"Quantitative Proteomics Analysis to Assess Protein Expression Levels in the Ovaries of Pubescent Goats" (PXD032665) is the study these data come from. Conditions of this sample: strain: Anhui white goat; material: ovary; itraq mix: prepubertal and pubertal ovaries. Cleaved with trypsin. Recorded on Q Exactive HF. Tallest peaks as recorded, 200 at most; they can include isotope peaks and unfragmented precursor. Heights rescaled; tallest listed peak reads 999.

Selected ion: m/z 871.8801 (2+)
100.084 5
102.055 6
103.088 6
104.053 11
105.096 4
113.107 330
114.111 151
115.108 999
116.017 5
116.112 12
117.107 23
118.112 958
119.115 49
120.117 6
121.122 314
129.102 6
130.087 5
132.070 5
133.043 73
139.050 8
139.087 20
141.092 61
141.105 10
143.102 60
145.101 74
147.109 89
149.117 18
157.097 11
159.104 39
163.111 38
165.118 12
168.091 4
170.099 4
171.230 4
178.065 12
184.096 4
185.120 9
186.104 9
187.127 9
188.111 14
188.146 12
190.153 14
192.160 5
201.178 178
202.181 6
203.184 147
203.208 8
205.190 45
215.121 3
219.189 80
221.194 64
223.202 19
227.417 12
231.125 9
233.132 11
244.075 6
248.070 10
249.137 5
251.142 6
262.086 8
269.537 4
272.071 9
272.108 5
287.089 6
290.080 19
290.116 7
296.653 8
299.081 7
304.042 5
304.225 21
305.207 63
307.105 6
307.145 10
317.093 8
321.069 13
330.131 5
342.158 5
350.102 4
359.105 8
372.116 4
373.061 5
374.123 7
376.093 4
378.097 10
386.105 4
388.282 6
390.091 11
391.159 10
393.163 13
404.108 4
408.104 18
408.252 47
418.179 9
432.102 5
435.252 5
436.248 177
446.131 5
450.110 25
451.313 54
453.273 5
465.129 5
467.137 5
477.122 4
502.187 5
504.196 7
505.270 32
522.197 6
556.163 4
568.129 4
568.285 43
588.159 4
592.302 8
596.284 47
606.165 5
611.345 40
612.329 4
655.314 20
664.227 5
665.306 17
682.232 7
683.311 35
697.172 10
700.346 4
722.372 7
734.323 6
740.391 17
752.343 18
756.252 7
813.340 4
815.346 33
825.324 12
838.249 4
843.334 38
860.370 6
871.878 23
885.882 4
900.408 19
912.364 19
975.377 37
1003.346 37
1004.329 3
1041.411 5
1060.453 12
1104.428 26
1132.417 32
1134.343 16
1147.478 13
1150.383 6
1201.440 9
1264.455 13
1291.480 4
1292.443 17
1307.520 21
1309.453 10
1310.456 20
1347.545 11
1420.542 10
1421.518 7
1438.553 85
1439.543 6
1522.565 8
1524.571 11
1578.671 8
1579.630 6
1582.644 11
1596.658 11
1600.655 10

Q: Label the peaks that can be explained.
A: imm. E (102.055), imm. M (104.053), tag reporter (113.107), tag reporter (114.111), tag reporter (115.108), tag reporter (116.112), tag reporter (117.107), tag reporter (118.112), tag reporter (119.115), tag reporter (120.117), tag reporter (121.122), imm. C(cam) (133.043), a1 (408.252), b1 (436.248), int. C[Carbamidomethyl]C[Carbamidomethyl]E (450.110), y1 (451.313), int. C[Carbamidomethyl]SC[Carbamidomethyl]C[Carbamidomethyl] (568.129), a2 (568.285), b2 (596.284), y2 (611.345), a3 (655.314), b3-H2O (665.306), b3 (683.311), y3-H2O (722.372), y3 (740.391), a4 (815.346), b4-H2O (825.324), b4 (843.334), precursor++ (871.878), y4 (900.408), y5 (1060.453), b6 (1132.417), y6 (1147.478), a7 (1264.455), b7 (1292.443), y7 (1307.520)

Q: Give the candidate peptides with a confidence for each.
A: {"[iTRAQ8plex]-MC[Carbamidomethyl]SC[Carbamidomethyl]C[Carbamidomethyl]EC[Carbamidomethyl]K[iTRAQ8plex]": "firm, 99%"}

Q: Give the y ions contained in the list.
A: y1, y2, y3, y4, y5, y6 and y7.

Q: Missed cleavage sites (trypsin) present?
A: No missed sites.

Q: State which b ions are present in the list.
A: b1, b2, b3, b4, b6 and b7.

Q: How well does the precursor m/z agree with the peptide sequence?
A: m/z calculated: 871.8843. Resulting error: -4.8 ppm.